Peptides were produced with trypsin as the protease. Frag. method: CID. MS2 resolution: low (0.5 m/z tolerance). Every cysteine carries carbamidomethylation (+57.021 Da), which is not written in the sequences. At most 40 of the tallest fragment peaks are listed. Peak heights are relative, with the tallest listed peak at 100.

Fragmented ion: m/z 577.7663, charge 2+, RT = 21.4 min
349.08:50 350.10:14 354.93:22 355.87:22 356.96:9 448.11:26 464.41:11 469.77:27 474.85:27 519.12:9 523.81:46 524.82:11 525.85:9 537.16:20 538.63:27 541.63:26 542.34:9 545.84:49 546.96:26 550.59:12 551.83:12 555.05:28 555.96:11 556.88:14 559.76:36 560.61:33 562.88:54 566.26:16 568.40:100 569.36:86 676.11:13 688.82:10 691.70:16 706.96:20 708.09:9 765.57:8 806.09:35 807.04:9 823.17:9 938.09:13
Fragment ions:
349.08 y3 +TTK
448.11 y4 +V
676.11 y6 +EV
823.17 y7 +M[+15.9949]
938.09 y8 +D
469.77 y8^2
706.96 b6
806.09 b7 +V
568.40 precursor-H2O^2
350.10 y3 M+1
708.09 b6 M+1
807.04 b7 M+1
Match: DTDM[+15.9949]EVVTTK
Confidence in the match: 99%
Formula: C46H79N11O21S
Monoisotopic mass: 1153.5173 Da
Error: +0.7 ppm
Intensity explained: 33%
Measured neutral mass: 1153.518 Da
Residues the ladder does not order: D1-T2, E5-V6, T8-K10